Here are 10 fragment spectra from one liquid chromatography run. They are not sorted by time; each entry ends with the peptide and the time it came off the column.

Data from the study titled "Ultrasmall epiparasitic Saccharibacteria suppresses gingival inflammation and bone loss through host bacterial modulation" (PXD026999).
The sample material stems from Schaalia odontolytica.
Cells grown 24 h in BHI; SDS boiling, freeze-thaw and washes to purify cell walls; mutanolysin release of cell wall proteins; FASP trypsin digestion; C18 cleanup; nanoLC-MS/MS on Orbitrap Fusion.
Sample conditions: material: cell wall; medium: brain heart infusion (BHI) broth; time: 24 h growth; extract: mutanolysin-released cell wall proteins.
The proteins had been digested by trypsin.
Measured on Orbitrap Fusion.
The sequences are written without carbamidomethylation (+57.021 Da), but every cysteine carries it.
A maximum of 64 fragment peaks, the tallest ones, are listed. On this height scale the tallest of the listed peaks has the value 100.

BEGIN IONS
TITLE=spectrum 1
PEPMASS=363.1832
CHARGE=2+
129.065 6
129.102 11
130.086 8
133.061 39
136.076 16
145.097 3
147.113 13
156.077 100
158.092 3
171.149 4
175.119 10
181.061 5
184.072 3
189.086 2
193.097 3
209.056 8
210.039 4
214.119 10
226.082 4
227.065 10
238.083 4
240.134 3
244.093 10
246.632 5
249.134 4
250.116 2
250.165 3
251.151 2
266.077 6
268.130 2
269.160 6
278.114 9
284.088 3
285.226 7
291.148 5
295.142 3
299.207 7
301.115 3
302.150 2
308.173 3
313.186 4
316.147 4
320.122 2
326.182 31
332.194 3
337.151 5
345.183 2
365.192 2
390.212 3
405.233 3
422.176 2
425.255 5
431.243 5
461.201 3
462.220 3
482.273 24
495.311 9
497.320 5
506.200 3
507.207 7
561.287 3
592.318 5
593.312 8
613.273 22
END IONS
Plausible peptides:
#1 DQGVGIH, 98%
Labelled peaks:
y1: 156.077
y3: 326.182
y5: 482.273
b2-NH3: 227.065
b2: 244.093
internal GVG: 214.119
y6-NH3: 593.312
y2: 269.160
y4: 425.255
b2-H2O: 226.082
y3-H2O: 308.173
b3: 301.115
b3-NH3: 284.088
y2-H2O: 251.151
Retention time: 126.7 min

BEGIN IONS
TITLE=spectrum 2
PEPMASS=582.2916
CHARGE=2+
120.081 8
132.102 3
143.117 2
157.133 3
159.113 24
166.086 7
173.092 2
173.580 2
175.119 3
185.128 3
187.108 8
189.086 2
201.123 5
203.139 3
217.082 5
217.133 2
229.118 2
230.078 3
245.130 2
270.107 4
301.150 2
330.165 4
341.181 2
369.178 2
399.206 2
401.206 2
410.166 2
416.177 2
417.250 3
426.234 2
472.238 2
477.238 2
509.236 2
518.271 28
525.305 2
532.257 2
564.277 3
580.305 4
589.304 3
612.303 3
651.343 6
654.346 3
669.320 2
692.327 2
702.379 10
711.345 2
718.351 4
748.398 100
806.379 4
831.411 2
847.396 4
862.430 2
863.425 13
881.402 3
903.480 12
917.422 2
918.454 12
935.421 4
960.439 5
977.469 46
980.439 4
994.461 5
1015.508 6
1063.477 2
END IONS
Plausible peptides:
#1 SVNDPAYLER, 99%
Labelled peaks:
y6: 748.398
y8: 977.469
a2: 159.113
y7: 863.425
b2: 187.108
y5: 651.343
y8-NH3: 960.439
y4: 580.305
y1: 175.119
internal ND: 230.078
b4: 416.177
b3: 301.150
Retention time: 143.5 min

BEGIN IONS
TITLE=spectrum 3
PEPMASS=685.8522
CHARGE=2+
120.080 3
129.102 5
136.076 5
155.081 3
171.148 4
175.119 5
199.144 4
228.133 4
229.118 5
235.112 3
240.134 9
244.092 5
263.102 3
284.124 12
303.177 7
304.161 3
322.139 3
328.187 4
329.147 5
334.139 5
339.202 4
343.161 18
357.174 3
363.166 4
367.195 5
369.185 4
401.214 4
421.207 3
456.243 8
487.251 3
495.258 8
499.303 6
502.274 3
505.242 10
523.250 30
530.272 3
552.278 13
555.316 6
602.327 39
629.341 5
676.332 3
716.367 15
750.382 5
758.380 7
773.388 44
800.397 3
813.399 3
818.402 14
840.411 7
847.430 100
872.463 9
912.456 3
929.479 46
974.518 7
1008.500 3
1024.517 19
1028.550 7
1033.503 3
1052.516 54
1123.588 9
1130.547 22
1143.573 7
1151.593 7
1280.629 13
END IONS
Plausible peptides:
#1 LNDVGVGPASSQAR, 99%
Labelled peaks:
y10: 929.479
y8: 773.388
b3: 343.161
y7: 716.367
y9: 872.463
y10-H2O^2+: 456.243
y11: 1028.550
y12: 1143.573
y1: 175.119
internal NDV: 329.147
b2: 228.133
y5-H2O: 530.272
y10-NH3: 912.456
Retention time: 134.2 min

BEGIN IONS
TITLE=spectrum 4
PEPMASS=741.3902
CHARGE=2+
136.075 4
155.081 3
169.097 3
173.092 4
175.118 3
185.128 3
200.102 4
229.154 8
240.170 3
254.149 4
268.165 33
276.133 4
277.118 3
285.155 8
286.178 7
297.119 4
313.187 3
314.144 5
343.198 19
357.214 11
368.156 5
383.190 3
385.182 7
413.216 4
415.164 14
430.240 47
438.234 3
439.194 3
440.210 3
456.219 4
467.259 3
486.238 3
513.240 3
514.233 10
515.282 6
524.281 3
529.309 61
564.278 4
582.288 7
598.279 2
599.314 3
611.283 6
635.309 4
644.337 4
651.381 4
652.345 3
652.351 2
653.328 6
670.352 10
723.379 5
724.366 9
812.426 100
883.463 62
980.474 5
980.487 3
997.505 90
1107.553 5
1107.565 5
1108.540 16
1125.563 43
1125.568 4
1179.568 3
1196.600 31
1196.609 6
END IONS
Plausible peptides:
#1 ATIAQNAAPDVPASR, 99%
Labelled peaks:
y8: 812.426
y10: 997.505
y9: 883.463
y5: 529.309
y4: 430.240
y11: 1125.563
b3-H2O: 268.165
y12: 1196.600
y11-NH3: 1108.540
b4: 357.214
b7: 670.352
b8-NH3: 724.366
b3: 286.178
b6-NH3: 582.288
internal AQNA: 385.182
b7-NH3: 653.328
y10-NH3: 980.474
y11-H2O: 1107.553
internal AQN: 314.144
b8-H2O: 723.379
b2: 173.092
internal AQ: 200.102
y4-NH3: 413.216
y6: 644.337
internal AP: 169.097
b7-H2O: 652.345
internal IA: 185.128
internal IAQ: 313.187
y1: 175.118
y12-NH3: 1179.568
b5-H2O: 467.259
internal APDV: 383.190
b2-H2O: 155.081
b6: 599.314
Retention time: 128.6 min

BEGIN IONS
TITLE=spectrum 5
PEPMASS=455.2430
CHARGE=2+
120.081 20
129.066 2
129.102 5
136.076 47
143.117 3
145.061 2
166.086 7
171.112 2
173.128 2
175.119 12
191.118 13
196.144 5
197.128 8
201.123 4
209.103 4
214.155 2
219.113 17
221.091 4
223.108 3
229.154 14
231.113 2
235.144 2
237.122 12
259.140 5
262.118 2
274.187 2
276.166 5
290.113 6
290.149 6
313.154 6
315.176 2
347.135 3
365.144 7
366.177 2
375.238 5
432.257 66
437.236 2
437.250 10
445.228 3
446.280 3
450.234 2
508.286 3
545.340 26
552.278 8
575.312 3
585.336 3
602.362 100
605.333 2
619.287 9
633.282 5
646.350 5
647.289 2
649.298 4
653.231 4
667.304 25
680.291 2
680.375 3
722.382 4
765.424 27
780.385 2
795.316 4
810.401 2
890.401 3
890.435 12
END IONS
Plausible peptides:
#1 GSYGIGVTR, 99%
Labelled peaks:
y6: 602.362
y4: 432.257
Imm-Y: 136.076
y7: 765.424
y5: 545.340
y1: 175.119
b4: 365.144
b3-H2O: 290.113
y2-NH3: 259.140
y3: 375.238
y2: 276.166
internal VT: 201.123
internal YG: 221.091
b4-H2O: 347.135
internal GI-CO: 143.117
y6-NH3: 585.336
b2: 145.061
internal VT-CO: 173.128
internal GI: 171.112
Retention time: 147.7 min

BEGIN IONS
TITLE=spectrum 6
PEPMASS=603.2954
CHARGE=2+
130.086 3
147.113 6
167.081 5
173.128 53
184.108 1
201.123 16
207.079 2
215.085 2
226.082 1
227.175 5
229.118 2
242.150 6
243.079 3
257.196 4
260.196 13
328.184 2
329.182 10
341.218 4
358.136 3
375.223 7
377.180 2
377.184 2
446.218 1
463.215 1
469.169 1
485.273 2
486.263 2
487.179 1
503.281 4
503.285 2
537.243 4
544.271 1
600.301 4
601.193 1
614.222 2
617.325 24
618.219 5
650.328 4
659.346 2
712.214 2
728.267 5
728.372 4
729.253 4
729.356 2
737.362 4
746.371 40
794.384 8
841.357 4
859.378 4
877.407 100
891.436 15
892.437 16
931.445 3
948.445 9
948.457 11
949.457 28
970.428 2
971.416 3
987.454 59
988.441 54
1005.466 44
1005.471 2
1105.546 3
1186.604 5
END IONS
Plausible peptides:
#1 SLQMENQDLK, 99%
Labelled peaks:
y7: 877.407
y8-H2O: 987.454
y8-NH3: 988.441
a2: 173.128
y8: 1005.466
y6: 746.371
y5: 617.325
b2: 201.123
y2: 260.196
b3: 329.182
y3: 375.223
y1: 147.113
internal LQ: 242.150
y5-NH3: 600.301
y4: 503.281
internal NQD: 358.136
y1-NH3: 130.086
internal DL: 229.118
y4-H2O: 485.273
internal ENQD: 487.179
Retention time: 142.6 min

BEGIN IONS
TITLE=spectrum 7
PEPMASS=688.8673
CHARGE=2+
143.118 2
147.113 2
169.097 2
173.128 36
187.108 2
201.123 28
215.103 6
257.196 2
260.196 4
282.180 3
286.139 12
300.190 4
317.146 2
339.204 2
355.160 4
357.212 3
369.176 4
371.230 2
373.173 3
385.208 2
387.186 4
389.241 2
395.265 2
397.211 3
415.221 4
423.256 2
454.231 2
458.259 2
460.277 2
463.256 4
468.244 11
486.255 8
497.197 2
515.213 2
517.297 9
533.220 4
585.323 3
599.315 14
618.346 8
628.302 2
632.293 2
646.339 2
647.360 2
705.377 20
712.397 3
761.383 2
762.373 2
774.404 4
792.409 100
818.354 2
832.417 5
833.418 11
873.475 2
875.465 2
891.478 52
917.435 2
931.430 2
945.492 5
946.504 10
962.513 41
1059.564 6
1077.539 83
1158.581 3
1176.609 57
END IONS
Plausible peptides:
#1 SIVDAVSSTGAEIK, 99%
Labelled peaks:
y8: 792.409
y11: 1077.539
y12: 1176.609
y9: 891.478
y10: 962.513
a2: 173.128
b2: 201.123
y7: 705.377
internal VDA: 286.139
b5-H2O: 468.244
y5: 517.297
y6: 618.346
b5: 486.255
internal VD: 215.103
y10-NH3: 945.492
b4: 415.221
y2: 260.196
b3: 300.190
y8-H2O: 774.404
b3-H2O: 282.180
b4-H2O: 397.211
b6: 585.323
internal DAVS: 373.173
y3: 389.241
y1: 147.113
a5: 458.259
y3-H2O: 371.230
y4: 460.277
internal VDAV: 385.208
internal STGA: 317.146
internal VS: 187.108
internal VS-H2O: 169.097
Retention time: 149.6 min

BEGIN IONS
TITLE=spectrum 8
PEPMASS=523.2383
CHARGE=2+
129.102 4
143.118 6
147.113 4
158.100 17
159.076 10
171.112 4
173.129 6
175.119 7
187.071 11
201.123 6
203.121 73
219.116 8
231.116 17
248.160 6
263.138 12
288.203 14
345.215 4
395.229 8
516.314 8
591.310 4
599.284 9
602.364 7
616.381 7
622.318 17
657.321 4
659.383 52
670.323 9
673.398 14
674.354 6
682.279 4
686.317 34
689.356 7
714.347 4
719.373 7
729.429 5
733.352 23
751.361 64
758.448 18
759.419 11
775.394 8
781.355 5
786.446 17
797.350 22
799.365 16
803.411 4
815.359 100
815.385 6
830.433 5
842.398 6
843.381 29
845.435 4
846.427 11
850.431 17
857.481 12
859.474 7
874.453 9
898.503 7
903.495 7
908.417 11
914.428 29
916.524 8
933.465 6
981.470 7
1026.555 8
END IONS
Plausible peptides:
#1 MVESGM(+15.99)FTK, 99%
Labelled peaks:
y7: 815.359
a2: 203.121
y7-CH4SO: 751.361
y6: 686.317
y8: 914.428
y7-H2O: 797.350
y8-CH4SO: 850.431
b2: 231.116
y6-CH4SO: 622.318
y5: 599.284
y3: 395.229
y2: 248.160
y1-H2O: 129.102
y1: 147.113
Retention time: 143.8 min

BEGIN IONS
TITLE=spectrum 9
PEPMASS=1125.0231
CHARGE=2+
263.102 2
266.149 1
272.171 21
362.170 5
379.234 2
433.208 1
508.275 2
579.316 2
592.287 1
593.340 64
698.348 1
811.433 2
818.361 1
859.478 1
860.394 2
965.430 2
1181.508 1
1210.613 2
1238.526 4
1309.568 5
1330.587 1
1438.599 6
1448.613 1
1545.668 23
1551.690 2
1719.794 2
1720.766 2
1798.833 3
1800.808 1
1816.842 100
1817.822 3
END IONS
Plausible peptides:
#1 FDVAPPAIEAGSEFSQDTDPR, 99%
Labelled peaks:
y17: 1816.842
y2: 272.171
y13: 1438.599
b3: 362.170
y12: 1309.568
y11: 1238.526
y17-H2O: 1798.833
internal PPAI: 379.234
y16^2+: 860.394
b8: 811.433
b2: 263.102
y16: 1719.794
y8: 965.430
internal PPAIE: 508.275
internal PPAIEA: 579.316
y14: 1551.690
y10: 1181.508
b4: 433.208
b7: 698.348
internal APP: 266.149
y7: 818.361
Retention time: 154.4 min

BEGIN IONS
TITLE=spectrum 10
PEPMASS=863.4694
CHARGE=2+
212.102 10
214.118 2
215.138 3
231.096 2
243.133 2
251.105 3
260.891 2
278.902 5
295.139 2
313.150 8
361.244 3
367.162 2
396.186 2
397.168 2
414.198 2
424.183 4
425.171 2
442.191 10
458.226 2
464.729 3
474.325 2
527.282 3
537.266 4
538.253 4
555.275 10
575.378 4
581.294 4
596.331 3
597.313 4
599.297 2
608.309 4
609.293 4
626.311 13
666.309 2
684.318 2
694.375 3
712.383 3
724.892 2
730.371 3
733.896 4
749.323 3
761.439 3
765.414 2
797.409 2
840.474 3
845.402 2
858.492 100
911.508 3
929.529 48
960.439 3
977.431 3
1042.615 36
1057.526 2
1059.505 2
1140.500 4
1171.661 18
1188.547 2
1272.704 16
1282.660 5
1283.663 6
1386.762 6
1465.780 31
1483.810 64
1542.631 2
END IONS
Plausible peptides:
#1 LEPNTELAPGETLTIK, 99%
Labelled peaks:
y8: 858.492
y14: 1483.810
y9: 929.529
y10: 1042.615
y14-H2O: 1465.780
y11: 1171.661
y12: 1272.704
internal PNTELA: 626.311
internal PN: 212.102
internal EPNT: 442.191
b5: 555.275
internal PNT: 313.150
y13: 1386.762
y14-NH3^2+: 733.896
y5: 575.378
b5-H2O: 537.266
b5-NH3: 538.253
y7: 761.439
a2: 215.138
a5: 527.282
y3: 361.244
y8-H2O: 840.474
y9-H2O: 911.508
internal PNT-H2O: 295.139
b2: 243.133
b6: 684.318
y4: 474.325
internal TE: 231.096
internal NTEL: 458.226
b6-H2O: 666.309
b7: 797.409
Retention time: 152.8 min